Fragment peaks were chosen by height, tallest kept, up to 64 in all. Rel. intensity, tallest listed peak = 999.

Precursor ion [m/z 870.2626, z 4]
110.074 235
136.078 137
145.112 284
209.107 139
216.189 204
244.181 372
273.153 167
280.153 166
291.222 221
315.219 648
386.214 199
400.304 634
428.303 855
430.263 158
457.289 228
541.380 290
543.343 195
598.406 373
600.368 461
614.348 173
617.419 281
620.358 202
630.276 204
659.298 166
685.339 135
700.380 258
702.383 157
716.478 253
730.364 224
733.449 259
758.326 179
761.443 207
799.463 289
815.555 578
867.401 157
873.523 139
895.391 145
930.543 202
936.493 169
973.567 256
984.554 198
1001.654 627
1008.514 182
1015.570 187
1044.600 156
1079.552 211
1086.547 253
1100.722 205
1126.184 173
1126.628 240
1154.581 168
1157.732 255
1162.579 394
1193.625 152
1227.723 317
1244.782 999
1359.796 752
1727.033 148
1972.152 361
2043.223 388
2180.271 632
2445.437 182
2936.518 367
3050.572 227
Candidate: (+144.10)-VAIIGYGSQGHAHALNLK(+144.10)DSGVSVVVGLRK(+144.10) (90%)
Modifications: an iTRAQ 4-plex tag on the N-terminus, an iTRAQ 4-plex tag on K18 and an iTRAQ 4-plex tag on K30 | Theoretical neutral mass: 3476.9945 Da | Precursor mass error: +7.7 ppm | Intensity explained: 49% | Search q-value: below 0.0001 | Order not fixed by the main ion series: Y6-Q9, G10-H11, A14-K18, S23-V24, G27-K30
Fragment matches: 617.419 y4 | 716.478 y5 | 815.555 y6 | 1001.654 y8 | 1100.722 y9 | 1157.732 y10 | 1244.782 y11 | 1359.796 y12 | 2043.223 y17 | 2180.271 y18 | 1126.184 y19^2 | 2445.437 y21 | 244.181 b1 | 315.219 b2 | 428.303 b3 | 541.380 b4 | 598.406 b5 | 1015.570 b9-H2O | 400.304 a3 | 110.074 imm. H | 136.078 imm. Y

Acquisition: Source species: Acidithiobacillus ferrooxidans ATCC 53993. Cleaved with trypsin. Recorded on TripleTOF 5600.